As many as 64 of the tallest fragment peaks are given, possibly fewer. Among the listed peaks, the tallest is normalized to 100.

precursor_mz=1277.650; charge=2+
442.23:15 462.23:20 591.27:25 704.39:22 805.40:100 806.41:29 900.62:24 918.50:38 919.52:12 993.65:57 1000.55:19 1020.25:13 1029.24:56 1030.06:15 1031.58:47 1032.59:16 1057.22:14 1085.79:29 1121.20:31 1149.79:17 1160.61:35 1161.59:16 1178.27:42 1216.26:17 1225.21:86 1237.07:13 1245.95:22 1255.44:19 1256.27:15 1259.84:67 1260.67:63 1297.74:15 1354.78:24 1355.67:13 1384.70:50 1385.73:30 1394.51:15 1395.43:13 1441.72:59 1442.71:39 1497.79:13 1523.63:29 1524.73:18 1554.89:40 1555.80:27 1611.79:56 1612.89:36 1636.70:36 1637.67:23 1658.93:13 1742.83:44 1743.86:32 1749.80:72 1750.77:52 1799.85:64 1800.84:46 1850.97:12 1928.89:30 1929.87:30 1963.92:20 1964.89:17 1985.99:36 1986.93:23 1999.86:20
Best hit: no confident match
Measured neutral mass: 2553.285 Da

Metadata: The sample was obtained from Homo sapiens. Sample conditions: strain: 293T; material: cell lysate; extract: streptavidin affinity purification. Protein cleavage by trypsin. MS instrument: LTQ Orbitrap Velos. Low-resolution MS/MS; allow 0.5 m/z on fragment masses.